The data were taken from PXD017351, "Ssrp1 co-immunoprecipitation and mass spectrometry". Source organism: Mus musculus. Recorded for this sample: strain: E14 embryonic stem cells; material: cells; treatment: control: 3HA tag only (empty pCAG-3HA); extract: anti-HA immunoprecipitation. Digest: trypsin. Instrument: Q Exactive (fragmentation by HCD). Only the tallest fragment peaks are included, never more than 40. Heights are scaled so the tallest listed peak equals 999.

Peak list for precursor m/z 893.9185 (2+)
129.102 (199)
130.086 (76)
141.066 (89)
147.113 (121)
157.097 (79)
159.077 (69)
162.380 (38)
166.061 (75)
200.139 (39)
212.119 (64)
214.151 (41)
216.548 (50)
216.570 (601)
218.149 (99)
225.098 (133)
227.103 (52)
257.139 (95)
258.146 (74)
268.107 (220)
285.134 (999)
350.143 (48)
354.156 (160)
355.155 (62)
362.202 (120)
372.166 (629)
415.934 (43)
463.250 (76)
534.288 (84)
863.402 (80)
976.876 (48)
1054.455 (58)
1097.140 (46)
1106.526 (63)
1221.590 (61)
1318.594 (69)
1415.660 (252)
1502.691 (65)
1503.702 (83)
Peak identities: 147.113 (y1 +K) | 362.202 (y3 +SQ) | 463.250 (y4 +T) | 534.288 (y5 +A) | 863.402 (y8 +EAE) | 1106.526 (y10 +KD) | 1318.594 (y12 +PD) | 1415.660 (y13 +P) | 1502.691 (y14 +S) | 285.134 (b2 +FH) | 372.166 (b3 +S) | 129.102 (y1-18) | 130.086 (y1-17) | 258.146 (y2-17) | 354.156 (b3-18) | 257.139 (a2) | 225.098 (internal HS) | 1503.702 (y14 M+1)
Candidate peptides:
1) FHSPPDKDEAEATSQK (confidence 99%)
PTMs: none | Formula: C76H115N21O29 | Mass error: +3.1 ppm | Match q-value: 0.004 | Protein's organism: Mus musculus | Order taken from the database: F1-H2, P5-D6, K7-D8, E9-E11, S14-Q15